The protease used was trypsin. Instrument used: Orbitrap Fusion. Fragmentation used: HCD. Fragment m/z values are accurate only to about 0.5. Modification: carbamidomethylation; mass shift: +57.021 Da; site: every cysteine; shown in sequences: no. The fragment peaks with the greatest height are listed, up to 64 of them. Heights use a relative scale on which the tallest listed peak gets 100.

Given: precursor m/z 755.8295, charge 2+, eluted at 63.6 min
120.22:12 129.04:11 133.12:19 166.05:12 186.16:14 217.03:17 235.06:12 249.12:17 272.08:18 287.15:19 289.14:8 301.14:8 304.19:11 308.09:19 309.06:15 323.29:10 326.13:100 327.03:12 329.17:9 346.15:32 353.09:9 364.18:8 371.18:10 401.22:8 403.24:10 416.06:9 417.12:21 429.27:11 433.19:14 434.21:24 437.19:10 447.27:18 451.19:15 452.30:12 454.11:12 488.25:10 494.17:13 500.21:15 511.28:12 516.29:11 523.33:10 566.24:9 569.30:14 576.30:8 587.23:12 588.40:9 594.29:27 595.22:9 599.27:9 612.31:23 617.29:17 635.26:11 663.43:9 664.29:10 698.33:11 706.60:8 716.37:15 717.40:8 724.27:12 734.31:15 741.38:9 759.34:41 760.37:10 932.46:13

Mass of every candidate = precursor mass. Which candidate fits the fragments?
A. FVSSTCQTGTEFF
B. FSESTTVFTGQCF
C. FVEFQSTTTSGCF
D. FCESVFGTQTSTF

B, FSESTTVFTGQCF.

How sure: 99%
Annotated peaks: 166.05 y1+; 217.03 b2-H2O+; 235.06 b2+; 308.09 y2-H2O+; 326.13 y2+; 346.15 b3-H2O+; 364.18 b3+; 433.19 b4-H2O+; 437.19 y3-NH3+; 451.19 b4+; 454.11 y3+; 494.17 y4-NH3+; 511.28 y4+; 594.29 y5-H2O+; 595.22 y5-H2O+ 13C; 612.31 y5+; 635.26 b6-H2O+; 734.31 b7-H2O+; 759.34 y6+; 760.37 y6+ 13C